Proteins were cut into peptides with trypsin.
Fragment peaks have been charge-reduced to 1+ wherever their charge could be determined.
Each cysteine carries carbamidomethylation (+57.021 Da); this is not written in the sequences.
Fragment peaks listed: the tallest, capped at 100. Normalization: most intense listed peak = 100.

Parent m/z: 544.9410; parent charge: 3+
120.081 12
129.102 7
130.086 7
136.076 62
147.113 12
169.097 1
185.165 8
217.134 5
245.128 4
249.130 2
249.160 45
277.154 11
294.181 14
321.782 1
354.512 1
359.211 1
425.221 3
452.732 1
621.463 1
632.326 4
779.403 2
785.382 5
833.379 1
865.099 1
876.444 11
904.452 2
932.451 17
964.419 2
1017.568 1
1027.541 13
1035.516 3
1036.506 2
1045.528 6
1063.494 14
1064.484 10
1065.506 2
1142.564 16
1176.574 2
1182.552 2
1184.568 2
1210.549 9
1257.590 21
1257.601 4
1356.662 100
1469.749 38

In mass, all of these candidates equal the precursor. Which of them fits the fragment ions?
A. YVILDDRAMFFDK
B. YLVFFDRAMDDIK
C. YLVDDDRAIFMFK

Pick C, YLVDDDRAIFMFK.

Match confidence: 99%
Annotation: F immonium at 120.081, y1-H2O at 129.102, y1-NH3 at 130.086, Y immonium at 136.076, y1 at 147.113, a2 at 249.160, b2 at 277.154, y2 at 294.181, y3 at 425.221, y8 at 1027.541, y9 at 1142.564, y10 at 1257.590, y11 at 1356.662, y12 at 1469.749